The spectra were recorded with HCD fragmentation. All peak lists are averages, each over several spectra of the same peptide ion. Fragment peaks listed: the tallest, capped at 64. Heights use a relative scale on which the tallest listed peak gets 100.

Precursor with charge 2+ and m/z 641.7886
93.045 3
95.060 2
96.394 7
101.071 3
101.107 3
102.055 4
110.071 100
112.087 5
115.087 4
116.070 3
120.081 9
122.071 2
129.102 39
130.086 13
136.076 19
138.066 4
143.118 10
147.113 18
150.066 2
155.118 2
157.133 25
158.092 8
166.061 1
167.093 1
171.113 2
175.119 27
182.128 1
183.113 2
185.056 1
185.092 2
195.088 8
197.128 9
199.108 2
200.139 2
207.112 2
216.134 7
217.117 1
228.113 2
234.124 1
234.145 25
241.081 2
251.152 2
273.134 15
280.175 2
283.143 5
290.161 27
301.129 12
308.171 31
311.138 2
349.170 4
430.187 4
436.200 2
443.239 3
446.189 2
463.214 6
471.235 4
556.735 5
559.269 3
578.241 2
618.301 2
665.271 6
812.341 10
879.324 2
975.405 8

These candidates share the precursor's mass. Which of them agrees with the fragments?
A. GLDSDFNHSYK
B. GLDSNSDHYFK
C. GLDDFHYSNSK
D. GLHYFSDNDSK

Chosen: D (GLHYFSDNDSK). Matched fragment ions of the b and y series: 3 for A, 3 for B, 4 for C and 13 for D.

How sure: almost certain
Peak labels: immonium K (101.107) | immonium H (110.071) | immonium F (120.081) | y1-H2O (129.102) | y1-NH3 (130.086) | immonium Y (136.076) | a2 (143.118) | y1 (147.113) | b2 (171.113) | y2-H2O (216.134) | y2-NH3 (217.117) | y2 (234.145) | int LH (251.152) | int HY-CO (273.134) | a3 (280.175) | int YF-CO (283.143) | b3-H2O (290.161) | int HY (301.129) | b3 (308.171) | int YF (311.138) | y3 (349.170) | a4 (443.239) | y4-NH3 (446.189) | y4 (463.214) | b4 (471.235) | y9^2+ (556.735) | y5 (578.241) | b5 (618.301) | y6 (665.271) | y7 (812.341) | y8 (975.405)